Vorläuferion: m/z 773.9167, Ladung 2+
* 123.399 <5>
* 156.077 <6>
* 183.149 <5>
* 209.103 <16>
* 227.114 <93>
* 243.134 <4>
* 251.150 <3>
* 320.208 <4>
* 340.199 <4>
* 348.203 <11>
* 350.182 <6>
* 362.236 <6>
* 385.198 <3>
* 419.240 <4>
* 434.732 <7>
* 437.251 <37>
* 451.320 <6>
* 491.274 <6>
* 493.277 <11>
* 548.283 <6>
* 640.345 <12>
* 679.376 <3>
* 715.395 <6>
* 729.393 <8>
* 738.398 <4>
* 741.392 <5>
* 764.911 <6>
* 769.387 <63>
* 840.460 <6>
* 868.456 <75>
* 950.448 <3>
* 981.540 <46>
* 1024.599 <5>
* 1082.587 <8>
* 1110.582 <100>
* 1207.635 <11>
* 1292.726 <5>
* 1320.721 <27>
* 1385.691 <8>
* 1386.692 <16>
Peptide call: (tmtpro)-GMFEVLEPLHA (confident)
Monoisotopic mass: 1545.8186 Da
Precursor error: +0.2 ppm
Share of listed intensity explained: 87%
Bonds covered: 10 of 10
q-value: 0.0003
Protein: Serine/threonine-protein kinase mTOR (Mtor, Q9JLN9)
Residues: 2046-2056
Neutral mass: 1545.819 Da
Termini: one end was not made by the enzyme
Order not shown by the fragments: none
Fragment annotation: 227.114 [y2], 340.199 [y3], 437.251 [y4], 679.376 [y6], 362.236 [b1], 493.277 [b2], 640.345 [b3], 769.387 [b4], 868.456 [b5], 981.540 [b6], 1110.582 [b7], 1207.635 [b8], 1320.721 [b9], 729.393 [b10^2+], 209.103 [y2-H2O], 419.240 [y4-H2O], 548.283 [y5-H2O], 741.392 [a4], 840.460 [a5], 1082.587 [a7], 1292.726 [a9], 764.911 [p-H2O^2+], 243.134 [int. LE], 251.150 [int. LH], 348.203 [int. PLH]

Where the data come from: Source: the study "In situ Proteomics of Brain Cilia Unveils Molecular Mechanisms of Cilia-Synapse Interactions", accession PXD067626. The sample was taken from Mus musculus. Experimental condition: extract: streptavidin-enriched biotinylated proteins; fraction: fraction 5. Digest: trypsin. Fragmentation: HCD.